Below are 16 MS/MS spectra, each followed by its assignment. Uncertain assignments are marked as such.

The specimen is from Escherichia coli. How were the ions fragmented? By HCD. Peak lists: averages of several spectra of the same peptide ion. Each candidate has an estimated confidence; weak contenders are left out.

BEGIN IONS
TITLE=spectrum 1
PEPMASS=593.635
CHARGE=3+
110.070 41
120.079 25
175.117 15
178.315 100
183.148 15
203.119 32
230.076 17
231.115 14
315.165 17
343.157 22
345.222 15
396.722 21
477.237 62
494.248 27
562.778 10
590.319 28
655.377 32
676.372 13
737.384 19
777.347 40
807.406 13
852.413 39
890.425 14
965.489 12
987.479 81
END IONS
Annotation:
- y1, 175.117
- y4, 477.237
- y5, 590.319
- y6, 737.384
- y7, 852.413
- y8, 965.489
- b3, 230.076
- b4, 343.157
- a4, 315.165
- immonium F, 120.079
Top hit: DGGIIGEATLDFISQSR (99%)
Monoisotopic mass: 1777.8846 Da | Residues the ladder does not order: D1-G3, I5-T9, S14-S16

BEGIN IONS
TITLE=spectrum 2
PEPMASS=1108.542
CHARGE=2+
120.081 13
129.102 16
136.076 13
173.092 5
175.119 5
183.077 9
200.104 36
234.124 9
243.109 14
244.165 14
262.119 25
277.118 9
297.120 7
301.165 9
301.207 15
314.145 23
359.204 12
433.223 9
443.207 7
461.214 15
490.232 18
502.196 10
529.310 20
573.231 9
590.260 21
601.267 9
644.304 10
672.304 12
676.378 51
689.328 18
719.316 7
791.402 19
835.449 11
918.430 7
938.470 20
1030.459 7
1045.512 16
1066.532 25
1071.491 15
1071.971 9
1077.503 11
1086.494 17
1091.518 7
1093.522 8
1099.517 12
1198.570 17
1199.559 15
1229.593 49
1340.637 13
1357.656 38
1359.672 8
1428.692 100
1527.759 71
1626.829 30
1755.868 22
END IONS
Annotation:
- y3, 359.204
- y5, 529.310
- y6, 676.378
- y7, 791.402
- y8, 938.470
- y9, 1066.532
- y10, 1229.593
- y11, 1357.656
- y12, 1428.692
- y13, 1527.759
- y14, 1626.829
- y15, 1755.868
- b2, 200.104
- b3, 314.145
- b4, 461.214
- b5, 590.260
- b6, 689.328
- y11-NH3, 1340.637
- b2-NH3, 183.077
- b3-NH3, 297.120
- b4-H2O, 443.207
- b5-NH3, 573.231
- b6-NH3, 672.304
- a4, 433.223
- internal NF-CO, 234.124
- internal QN, 243.109
- internal NF, 262.119
- internal FE, 277.118
- internal NFEV, 490.232
- immonium F, 120.081
- immonium Y, 136.076
Top hit: AQNFEVVAQYQFDFGLRPS (99%)
Monoisotopic mass: 2215.0698 Da | Residues the ladder does not order: A1-Q2, G15-L16, R17-S19

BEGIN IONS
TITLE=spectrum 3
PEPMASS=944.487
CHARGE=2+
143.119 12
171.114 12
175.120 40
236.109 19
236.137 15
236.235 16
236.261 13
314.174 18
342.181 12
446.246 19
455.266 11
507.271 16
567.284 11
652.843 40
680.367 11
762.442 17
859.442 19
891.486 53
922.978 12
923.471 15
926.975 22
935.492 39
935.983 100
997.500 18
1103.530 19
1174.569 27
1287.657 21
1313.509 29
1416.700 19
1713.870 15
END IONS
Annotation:
- y1, 175.120
- y4, 507.271
- y6, 762.442
- y7, 891.486
- y11²⁺, 652.843
- y15²⁺, 859.442
- b2, 171.114
- b4, 342.181
- b5, 455.266
- b10, 997.500
- b16, 1713.870
- y9-NH3, 1103.530
- y10-NH3, 1174.569
- y11-NH3, 1287.657
- y12-NH3, 1416.700
- b6-NH3, 567.284
- b7-NH3, 680.367
- a2, 143.119
- parent-H2O²⁺, 935.492
- parent-NH3²⁺, 935.983
- internal ELA, 314.174
Top hit: AVGNLELANDEVRFNAR (99%)
Monoisotopic mass: 1886.9599 Da | Source protein: Stringent starvation protein B (sspB, P0AFZ3) | Residues the ladder does not order: A1-V2, G3-N4, L7-D10, V12-R13, F14-A16

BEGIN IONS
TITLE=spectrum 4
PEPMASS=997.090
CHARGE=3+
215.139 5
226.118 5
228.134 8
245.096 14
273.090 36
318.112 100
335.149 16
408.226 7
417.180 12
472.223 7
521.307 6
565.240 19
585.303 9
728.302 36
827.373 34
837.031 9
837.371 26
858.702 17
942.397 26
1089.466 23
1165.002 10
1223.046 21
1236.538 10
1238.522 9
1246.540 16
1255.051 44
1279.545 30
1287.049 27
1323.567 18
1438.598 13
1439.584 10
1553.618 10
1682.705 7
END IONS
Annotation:
- y2, 335.149
- y4, 565.240
- y5, 728.302
- y6, 827.373
- y7, 942.397
- y8, 1089.466
- y9, 1236.538
- y10, 1323.567
- y11, 1438.598
- y12, 1553.618
- y19²⁺, 1165.002
- y20²⁺, 1238.522
- y21²⁺, 1287.049
- b3, 318.112
- b4, 417.180
- y21-CH4SO²⁺, 1255.051
- internal GGL, 228.134
- internal PM(ox), 245.096
- internal PM(ox)GGL, 472.223
- internal PM(ox)GGLL, 585.303
- y11 isotope, 1439.584
Top hit: DAMVPM(ox)GGLLC(cam)M(ox)KDDSFFDVYTEC(cam)R (99%)
Monoisotopic mass: 2988.2472 Da | Source protein: Tryptophanase (tnaA, P0A853) | Residues the ladder does not order: D1-M3, G7-K13, T22-E23, C24-R25

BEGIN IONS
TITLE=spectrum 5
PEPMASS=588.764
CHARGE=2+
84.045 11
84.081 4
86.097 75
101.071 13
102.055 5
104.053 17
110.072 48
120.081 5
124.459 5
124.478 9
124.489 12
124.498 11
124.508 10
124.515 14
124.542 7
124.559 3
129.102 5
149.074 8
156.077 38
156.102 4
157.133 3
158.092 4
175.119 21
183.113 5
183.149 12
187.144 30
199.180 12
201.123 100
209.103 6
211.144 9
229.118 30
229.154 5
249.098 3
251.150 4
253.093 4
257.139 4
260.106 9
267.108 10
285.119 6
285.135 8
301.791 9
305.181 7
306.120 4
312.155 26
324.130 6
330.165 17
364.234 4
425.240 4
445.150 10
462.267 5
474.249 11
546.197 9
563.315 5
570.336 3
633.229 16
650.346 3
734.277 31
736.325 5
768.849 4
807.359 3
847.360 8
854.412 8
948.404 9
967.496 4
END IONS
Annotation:
- y1, 156.077
- y2, 285.119
- y3, 445.150
- y4, 546.197
- y5, 633.229
- y6, 734.277
- y7, 847.360
- y8, 948.404
- b2, 229.118
- b3, 330.165
- y2-H2O, 267.108
- b3-H2O, 312.155
- b4-H2O, 425.240
- a2, 201.123
- immonium E-H2O, 84.045
- immonium L/I, 86.097
- immonium E, 102.055
- immonium H, 110.072
Top hit: DITLTSTC(cam)EH (99%)
Monoisotopic mass: 1175.5129 Da | Source protein: GTP cyclohydrolase 1 (folE, P0A6T5) | Residues the ladder does not order: D1-I2

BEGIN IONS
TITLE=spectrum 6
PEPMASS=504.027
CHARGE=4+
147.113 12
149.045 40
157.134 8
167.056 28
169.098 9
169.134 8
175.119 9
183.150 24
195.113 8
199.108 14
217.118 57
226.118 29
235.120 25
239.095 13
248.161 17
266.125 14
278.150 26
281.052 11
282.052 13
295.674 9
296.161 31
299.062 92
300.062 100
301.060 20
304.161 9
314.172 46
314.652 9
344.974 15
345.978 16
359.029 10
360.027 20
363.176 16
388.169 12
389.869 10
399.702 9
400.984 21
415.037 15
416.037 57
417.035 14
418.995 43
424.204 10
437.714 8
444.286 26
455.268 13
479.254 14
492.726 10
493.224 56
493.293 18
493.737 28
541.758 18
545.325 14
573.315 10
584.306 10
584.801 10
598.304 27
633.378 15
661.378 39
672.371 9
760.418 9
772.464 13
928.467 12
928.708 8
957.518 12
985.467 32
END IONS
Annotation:
- y1, 147.113
- y2, 248.161
- y4, 444.286
- y5, 545.325
- y7, 760.418
- b2, 169.098
- b5, 493.293
- b6²⁺, 295.674
- b7, 661.378
- b10, 957.518
- b6-NH3, 573.315
- a7, 633.378
Top hit: APRPAPAPQAPAQNTTPVTK (90%)
Monoisotopic mass: 2012.0803 Da | Residues the ladder does not order: A1-P2, R3-A5, P8-A10, P11-Q13, N14-T15, P17-V18

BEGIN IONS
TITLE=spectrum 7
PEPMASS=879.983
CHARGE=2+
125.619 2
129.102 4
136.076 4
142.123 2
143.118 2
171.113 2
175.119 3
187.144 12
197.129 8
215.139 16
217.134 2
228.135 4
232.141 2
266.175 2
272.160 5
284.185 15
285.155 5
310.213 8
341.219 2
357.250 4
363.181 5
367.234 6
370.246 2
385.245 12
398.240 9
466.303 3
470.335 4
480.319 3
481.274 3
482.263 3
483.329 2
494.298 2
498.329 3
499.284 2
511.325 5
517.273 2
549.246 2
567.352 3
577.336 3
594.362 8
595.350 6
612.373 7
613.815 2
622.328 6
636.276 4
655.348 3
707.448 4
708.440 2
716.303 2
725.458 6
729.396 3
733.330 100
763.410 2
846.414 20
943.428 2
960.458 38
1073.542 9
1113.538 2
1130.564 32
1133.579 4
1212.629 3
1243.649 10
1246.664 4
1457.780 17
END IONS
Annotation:
- y11, 1133.579
- y12, 1246.664
- y1-H2O, 129.102
Top hit: ASAGLIISEATQISAQAK (60%)

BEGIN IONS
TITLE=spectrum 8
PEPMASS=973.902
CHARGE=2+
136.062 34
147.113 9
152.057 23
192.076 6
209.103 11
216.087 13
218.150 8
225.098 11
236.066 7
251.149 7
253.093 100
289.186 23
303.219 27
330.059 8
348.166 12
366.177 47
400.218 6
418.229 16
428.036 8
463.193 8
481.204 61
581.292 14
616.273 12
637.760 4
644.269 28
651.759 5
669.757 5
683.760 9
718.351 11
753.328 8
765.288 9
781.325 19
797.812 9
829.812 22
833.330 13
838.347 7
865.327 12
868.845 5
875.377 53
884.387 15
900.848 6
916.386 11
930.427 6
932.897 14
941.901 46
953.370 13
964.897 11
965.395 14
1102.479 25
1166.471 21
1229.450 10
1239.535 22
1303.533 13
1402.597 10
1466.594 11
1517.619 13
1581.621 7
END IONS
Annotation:
- y1, 147.113
- y2, 218.150
- y3, 289.186
- y4, 418.229
- y5, 581.292
- y6, 718.351
- y10, 1166.471
- y11, 1303.533
- y12, 1466.594
- y13, 1581.621
- y15²⁺, 916.386
- b2, 253.093
- b3, 366.177
- b4, 481.204
- b5, 644.269
- b6, 781.325
- b7, 838.347
- b8, 953.370
- b10, 1229.450
- b11²⁺, 683.760
- b12²⁺, 765.288
- b13²⁺, 829.812
- b14²⁺, 865.327
- b15²⁺, 900.848
- y4-H2O, 400.218
- y8-CH4SO, 930.427
- y10-CH4SO, 1102.479
- y11-CH4SO, 1239.535
- y12-CH4SO, 1402.597
- y13-CH4SO, 1517.619
- y15-CH4SO²⁺, 884.387
- b3-H2O, 348.166
- b4-H2O, 463.193
- a2, 225.098
- a5, 616.273
- a6, 753.328
- parent-CH4SO²⁺, 941.901
- parent-H2O²⁺, 964.897
- parent-NH3²⁺, 965.395
- internal HL, 251.149
Top hit: DHLDYHGDM(ox)EHYEAAK (99%)
Monoisotopic mass: 1945.7901 Da | Source protein: UDP-N-acetylmuramoyl-L-alanyl-D-glutamate--2,6-diaminopimelate ligase (murE, P22188) | Residues the ladder does not order: M9-E10

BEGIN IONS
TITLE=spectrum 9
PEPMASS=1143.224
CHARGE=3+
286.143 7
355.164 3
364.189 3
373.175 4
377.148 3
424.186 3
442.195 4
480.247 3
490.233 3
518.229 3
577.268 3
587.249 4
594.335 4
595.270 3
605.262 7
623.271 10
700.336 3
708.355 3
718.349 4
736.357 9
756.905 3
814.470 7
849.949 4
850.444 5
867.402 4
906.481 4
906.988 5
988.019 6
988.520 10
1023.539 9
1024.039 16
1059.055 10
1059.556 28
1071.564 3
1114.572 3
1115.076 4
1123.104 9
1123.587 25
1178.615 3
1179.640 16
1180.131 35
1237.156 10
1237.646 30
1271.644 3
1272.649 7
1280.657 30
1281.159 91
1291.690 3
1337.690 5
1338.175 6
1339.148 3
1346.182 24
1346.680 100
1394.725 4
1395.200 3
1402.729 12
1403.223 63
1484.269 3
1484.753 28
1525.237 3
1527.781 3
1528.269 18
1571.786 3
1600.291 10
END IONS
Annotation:
- y14²⁺, 850.444
- y15²⁺, 906.988
- y16²⁺, 988.520
- y17²⁺, 1024.039
- y18²⁺, 1059.556
- y19²⁺, 1123.587
- y20²⁺, 1180.131
- y21²⁺, 1237.646
- y22²⁺, 1281.159
- y23²⁺, 1346.680
- y24²⁺, 1403.223
- y25²⁺, 1484.753
- y26²⁺, 1528.269
- y27²⁺, 1571.786
- y28²⁺, 1600.291
- b3, 286.143
- b4, 373.175
- b6, 623.271
- b7, 736.357
- b8, 867.402
- y19-H2O²⁺, 1114.572
- y19-NH3²⁺, 1115.076
- y22-NH3²⁺, 1272.649
- y23-H2O²⁺, 1337.690
- y23-NH3²⁺, 1338.175
- y24-NH3²⁺, 1394.725
- b4-H2O, 355.164
- b5-H2O, 442.195
- b6-H2O, 605.262
- b7-H2O, 718.349
- internal SYL, 364.189
Top hit: DIGSSYLMSDLQAAYLWAQLEAADRIN(deam)QQR (75%); DIGSSYLMSDLQ(deam)AAYLWAQLEAADRINQQR (10%); DIGSSYLMSDLQAAYLWAQ(deam)LEAADRINQQR (10%)
Same sequence; the site is what is uncertain.
Source protein: dTDP-4-amino-4,6-dideoxygalactose transaminase (wecE, P27833)

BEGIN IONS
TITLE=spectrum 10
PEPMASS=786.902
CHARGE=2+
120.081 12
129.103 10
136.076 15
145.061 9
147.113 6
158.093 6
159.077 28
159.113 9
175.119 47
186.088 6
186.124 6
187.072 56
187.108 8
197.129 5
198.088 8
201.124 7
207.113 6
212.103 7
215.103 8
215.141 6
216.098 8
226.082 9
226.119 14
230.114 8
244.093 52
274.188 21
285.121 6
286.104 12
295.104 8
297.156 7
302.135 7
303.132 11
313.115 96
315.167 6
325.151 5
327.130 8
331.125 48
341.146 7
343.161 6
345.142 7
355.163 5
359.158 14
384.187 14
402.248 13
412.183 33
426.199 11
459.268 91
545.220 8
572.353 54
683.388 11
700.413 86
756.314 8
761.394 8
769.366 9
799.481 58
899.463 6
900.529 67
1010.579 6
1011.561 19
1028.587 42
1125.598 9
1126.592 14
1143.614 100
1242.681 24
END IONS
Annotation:
- y1, 175.119
- y2, 274.188
- y3, 402.248
- y4, 459.268
- y5, 572.353
- y6, 700.413
- y7, 799.481
- y8, 900.529
- y9, 1028.587
- y10, 1143.614
- y11, 1242.681
- b2, 187.072
- b3, 244.093
- b4, 331.125
- b6, 545.220
- y1-NH3, 158.093
- y6-NH3, 683.388
- y9-H2O, 1010.579
- y9-NH3, 1011.561
- y10-H2O, 1125.598
- y10-NH3, 1126.592
- b3-H2O, 226.082
- b4-H2O, 313.115
- b5-H2O, 412.183
- b8-H2O, 756.314
- a2, 159.077
- a3, 216.098
- a4, 303.132
- internal GS, 145.061
- internal SV-CO, 159.113
- internal GQ, 186.088
- internal SV, 187.108
- internal TV, 201.124
- internal QT-H2O, 212.103
- internal VD, 215.103
- internal QT, 230.114
- internal SVD, 302.135
- internal AGSV, 315.167
- internal DQT-H2O, 327.130
- internal VDQ, 343.161
- internal DQT, 345.142
- internal GSVD, 359.158
Top hit: DAGSVDQTVQLGQVR (99%)
Monoisotopic mass: 1571.7903 Da | Source protein: Type-1 fimbrial protein, A chain (fimA, P04128) | Residues the ladder does not order: D1-A2

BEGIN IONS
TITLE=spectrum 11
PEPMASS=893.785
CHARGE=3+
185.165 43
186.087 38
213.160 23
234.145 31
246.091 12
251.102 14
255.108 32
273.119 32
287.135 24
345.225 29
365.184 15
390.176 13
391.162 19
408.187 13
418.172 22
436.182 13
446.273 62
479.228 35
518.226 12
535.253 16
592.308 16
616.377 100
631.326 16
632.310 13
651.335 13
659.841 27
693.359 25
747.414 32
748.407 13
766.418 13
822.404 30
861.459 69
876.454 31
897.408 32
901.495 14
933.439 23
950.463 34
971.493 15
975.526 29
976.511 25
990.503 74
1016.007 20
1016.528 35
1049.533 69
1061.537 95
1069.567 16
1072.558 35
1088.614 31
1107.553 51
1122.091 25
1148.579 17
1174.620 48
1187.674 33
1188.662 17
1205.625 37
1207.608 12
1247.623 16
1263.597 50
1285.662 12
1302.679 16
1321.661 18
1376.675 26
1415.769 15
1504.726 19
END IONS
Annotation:
- y3, 345.225
- y4, 446.273
- y6, 616.377
- y7, 747.414
- y8, 861.459
- y9, 990.503
- y10, 1061.537
- y11, 1174.620
- y19²⁺, 1016.528
- y23²⁺, 1247.623
- b2, 186.087
- b3, 273.119
- b4, 436.182
- b5, 535.253
- b11, 1148.579
- b12, 1263.597
- b12²⁺, 632.310
- b13, 1376.675
- y12-H2O, 1285.662
- b3-H2O, 255.108
- b4-H2O, 418.172
- b5-NH3, 518.226
- a4, 408.187
- internal VI-CO, 185.165
- internal VI, 213.160
- internal NM, 246.091
- internal SY, 251.102
- y7 isotope, 748.407
Top hit: ANSYVIGDRATDIQ(deam)LAENMGITGLR (98%)
Monoisotopic mass: 2678.3334 Da | Source protein: Histidine biosynthesis bifunctional protein HisB (hisB, P06987) | Residues the ladder does not order: A1-N2, G7-T11, G20-I21, G23-R25

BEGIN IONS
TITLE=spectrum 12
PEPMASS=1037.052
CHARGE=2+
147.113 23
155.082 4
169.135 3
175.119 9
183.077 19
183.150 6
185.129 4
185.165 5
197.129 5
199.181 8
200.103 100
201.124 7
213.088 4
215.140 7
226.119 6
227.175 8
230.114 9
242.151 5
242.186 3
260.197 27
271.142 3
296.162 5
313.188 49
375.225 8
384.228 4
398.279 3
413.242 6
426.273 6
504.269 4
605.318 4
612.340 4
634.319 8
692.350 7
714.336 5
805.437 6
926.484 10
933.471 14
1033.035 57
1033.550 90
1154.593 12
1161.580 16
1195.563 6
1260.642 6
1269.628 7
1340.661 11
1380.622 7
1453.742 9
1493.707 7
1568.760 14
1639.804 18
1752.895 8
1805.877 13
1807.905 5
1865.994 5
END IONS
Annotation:
- y1, 147.113
- y2, 260.197
- y3, 375.225
- y4, 504.269
- y5, 605.318
- y6, 692.350
- y7, 805.437
- b2, 200.103
- b3, 313.188
- b4, 426.273
- y2-H2O, 242.186
- b2-NH3, 183.077
- b3-NH3, 296.162
- a4, 398.279
- internal LADL, 413.242
Top hit: AQLLTDLADLDVLSTEDLK (99%)
Monoisotopic mass: 2072.0889 Da | Residues the ladder does not order: A1-Q2, T5-V12

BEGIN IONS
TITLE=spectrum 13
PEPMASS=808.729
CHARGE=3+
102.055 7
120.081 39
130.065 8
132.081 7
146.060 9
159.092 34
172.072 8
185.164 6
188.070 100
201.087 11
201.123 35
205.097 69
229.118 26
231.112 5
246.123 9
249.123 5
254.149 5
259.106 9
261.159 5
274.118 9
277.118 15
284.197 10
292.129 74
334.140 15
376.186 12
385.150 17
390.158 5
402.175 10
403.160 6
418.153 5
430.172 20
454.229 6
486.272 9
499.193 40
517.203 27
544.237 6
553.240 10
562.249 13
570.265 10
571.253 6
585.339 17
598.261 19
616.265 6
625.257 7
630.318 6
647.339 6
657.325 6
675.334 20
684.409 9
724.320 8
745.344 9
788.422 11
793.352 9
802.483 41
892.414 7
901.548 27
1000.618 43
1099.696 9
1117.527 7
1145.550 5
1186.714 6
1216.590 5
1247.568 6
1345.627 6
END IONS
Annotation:
- y1, 205.097
- y2, 292.129
- y7, 745.344
- b2, 229.118
- b3, 376.186
- b5, 562.249
- b6, 675.334
- b7, 788.422
- y2-H2O, 274.118
- y3-H2O, 403.160
- b5-H2O, 544.237
- b6-H2O, 657.325
- a2, 201.123
- a6, 647.339
- internal PGV, 254.149
- internal GLL, 284.197
- internal FEG, 334.140
- internal PGVAE, 454.229
- immonium E, 102.055
- immonium F, 120.081
- immonium W, 159.092
Top hit: DLFEGLLVSDLDGHPAPGVAESW (90%)
Monoisotopic mass: 2423.1645 Da | Source protein: Periplasmic oligopeptide-binding protein OppA (oppA, P23843) | Residues the ladder does not order: D1-L2, E4-G5, V8-A16, P17-E21

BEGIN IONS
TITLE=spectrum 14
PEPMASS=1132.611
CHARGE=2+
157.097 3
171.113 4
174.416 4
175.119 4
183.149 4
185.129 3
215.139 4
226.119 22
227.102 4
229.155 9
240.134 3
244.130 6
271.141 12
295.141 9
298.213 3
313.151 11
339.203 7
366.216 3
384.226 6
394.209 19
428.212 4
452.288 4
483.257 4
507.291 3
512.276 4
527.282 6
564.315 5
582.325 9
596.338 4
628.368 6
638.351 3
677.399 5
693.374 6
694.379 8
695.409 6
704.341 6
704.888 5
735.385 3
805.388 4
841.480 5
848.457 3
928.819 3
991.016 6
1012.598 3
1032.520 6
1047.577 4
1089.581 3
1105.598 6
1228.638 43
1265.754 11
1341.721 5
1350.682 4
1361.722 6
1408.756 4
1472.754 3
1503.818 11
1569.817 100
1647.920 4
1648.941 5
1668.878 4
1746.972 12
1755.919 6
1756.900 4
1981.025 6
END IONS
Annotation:
- y1, 175.119
- y6, 704.341
- y7, 805.388
- y10, 1032.520
- y12, 1228.638
- y13, 1341.721
- y14, 1472.754
- y15, 1569.817
- y16, 1668.878
- y17, 1755.919
- y19, 1981.025
- y19²⁺, 991.016
- b2, 171.113
- b6, 596.338
- b7, 695.409
- b7-H2O, 677.399
- internal VG, 157.097
- internal IT, 215.139
- internal PQ, 226.119
- internal PE, 227.102
- internal PQS-H2O, 295.141
- internal PQS, 313.151
- internal IPQ, 339.203
- y17 isotope, 1756.900
Top hit: AVIPQSVPMLPVGGITPETMAR (99%)
Monoisotopic mass: 2263.2068 Da | Residues the ladder does not order: A1-V2, P4-Q5, P11-V12, G13-I15, P17-A21

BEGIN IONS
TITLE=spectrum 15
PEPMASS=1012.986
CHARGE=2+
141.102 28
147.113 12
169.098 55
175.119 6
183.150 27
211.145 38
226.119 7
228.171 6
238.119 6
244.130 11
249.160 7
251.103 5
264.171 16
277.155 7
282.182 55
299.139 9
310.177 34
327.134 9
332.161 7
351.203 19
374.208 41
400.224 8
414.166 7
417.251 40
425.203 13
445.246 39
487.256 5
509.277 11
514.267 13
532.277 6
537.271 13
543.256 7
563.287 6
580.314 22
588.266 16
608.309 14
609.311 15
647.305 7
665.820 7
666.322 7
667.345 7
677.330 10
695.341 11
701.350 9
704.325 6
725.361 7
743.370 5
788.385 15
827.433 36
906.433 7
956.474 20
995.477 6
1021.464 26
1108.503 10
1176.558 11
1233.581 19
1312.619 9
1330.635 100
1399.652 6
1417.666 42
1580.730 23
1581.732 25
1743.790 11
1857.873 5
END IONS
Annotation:
- y1, 147.113
- y2, 310.177
- y3, 425.203
- y4, 588.266
- y5, 701.350
- y6, 788.385
- y8, 956.474
- y10, 1176.558
- y11, 1233.581
- y12, 1330.635
- y12²⁺, 665.820
- y13, 1417.666
- y14, 1580.730
- y15, 1743.790
- b2, 169.098
- b3, 282.182
- b4, 445.246
- b5, 608.309
- b6, 695.341
- y9-H2O, 995.477
- y12-H2O, 1312.619
- y13-H2O, 1399.652
- b3-H2O, 264.171
- b6-H2O, 677.330
- a2, 141.102
- a4, 417.251
- a5, 580.314
- a6, 667.345
- internal PL-CO, 183.150
- internal PL, 211.145
- internal GPA, 226.119
- internal LY-CO, 249.160
- internal YS, 251.103
- internal LY, 277.155
- internal YY-CO, 299.139
- internal YY, 327.134
- internal PLY, 374.208
- internal YYS, 414.166
- internal PASLY, 532.277
- internal PLYY, 537.271
- internal PGYGPA, 543.256
- internal PASLYD, 647.305
- y12²⁺ isotope, 666.322
- y14 isotope, 1581.732
Top hit: APLYYSPGYGPASLYDYK (99%)
Monoisotopic mass: 2023.9567 Da | Residues the ladder does not order: A1-P2, Y9-G10, P11-A12

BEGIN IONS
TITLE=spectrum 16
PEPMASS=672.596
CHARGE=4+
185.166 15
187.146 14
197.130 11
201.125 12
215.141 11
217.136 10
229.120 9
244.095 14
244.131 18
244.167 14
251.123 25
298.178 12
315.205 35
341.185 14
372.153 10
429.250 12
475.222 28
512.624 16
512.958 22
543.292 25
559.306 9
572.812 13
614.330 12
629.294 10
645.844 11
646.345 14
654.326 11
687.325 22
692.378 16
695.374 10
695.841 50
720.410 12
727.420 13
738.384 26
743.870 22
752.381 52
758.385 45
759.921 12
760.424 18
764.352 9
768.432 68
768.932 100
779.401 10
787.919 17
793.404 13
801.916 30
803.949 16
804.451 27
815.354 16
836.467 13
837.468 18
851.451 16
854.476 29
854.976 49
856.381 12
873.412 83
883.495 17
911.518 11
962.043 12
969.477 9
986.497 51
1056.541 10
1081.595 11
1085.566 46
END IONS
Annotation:
- y3, 315.205
- y4, 429.250
- y5, 543.292
- y7, 758.385
- y8, 873.412
- y9, 986.497
- y10, 1085.566
- y14²⁺, 787.919
- b3, 244.095
- b4, 372.153
- b6, 629.294
- b8, 815.354
- b10, 1056.541
- b13²⁺, 695.841
- b14²⁺, 752.381
- b15²⁺, 801.916
- b16²⁺, 851.451
- y2-NH3, 201.125
- y3-NH3, 298.178
- y6-NH3, 654.326
- y8-NH3, 856.381
- y9-NH3, 969.477
- y14-NH3²⁺, 779.401
- b13-NH3²⁺, 687.325
- b14-NH3²⁺, 743.870
- b15-NH3²⁺, 793.404
- internal LD, 229.120
- internal DK, 244.131
Top hit: DGAQKEADKLGYNLVVLDSQNNPAK (99%)
Monoisotopic mass: 2686.3562 Da | Source protein: Ribose import binding protein RbsB (rbsB, P02925) | Residues the ladder does not order: D1-A3, K5-E6, A7-D8, K9-L10, Y12-N13, S19-Q20, P23-K25